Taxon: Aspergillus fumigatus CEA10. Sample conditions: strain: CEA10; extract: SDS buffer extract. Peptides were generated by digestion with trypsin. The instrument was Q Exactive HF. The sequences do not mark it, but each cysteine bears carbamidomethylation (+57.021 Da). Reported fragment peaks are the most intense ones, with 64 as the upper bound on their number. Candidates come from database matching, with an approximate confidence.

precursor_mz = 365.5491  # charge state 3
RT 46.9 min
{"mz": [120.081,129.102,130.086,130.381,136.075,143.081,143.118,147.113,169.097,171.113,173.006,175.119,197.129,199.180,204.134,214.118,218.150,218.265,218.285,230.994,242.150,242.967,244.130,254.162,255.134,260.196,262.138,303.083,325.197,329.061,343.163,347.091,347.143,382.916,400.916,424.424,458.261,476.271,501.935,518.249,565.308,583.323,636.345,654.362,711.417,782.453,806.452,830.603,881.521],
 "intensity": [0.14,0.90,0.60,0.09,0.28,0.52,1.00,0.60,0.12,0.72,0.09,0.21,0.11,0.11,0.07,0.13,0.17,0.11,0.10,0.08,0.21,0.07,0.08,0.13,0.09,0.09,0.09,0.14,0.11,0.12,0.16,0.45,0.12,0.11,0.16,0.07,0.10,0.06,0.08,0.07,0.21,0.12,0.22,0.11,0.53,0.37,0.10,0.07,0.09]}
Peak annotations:
147.113 → y1
262.138 → y2
458.261 → y4
711.417 → y6
782.453 → y7
881.521 → y8
143.081 → b2
214.118 → b3
129.102 → y1-H2O
130.086 → y1-NH3
244.130 → y2-H2O
242.150 → internal-AAV
325.197 → internal-APR
565.308 → internal-PRPVD
Sequence: AAAVAPRPVDK, secure
Molecular formula: C48H83N15O14; Monoisotopic mass: 1093.6244 Da; Precursor mass error: +1.0 ppm; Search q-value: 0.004; Precursor neutral mass: 1093.625 Da; Residues whose order the peaks leave open: P6-R7, P8-V9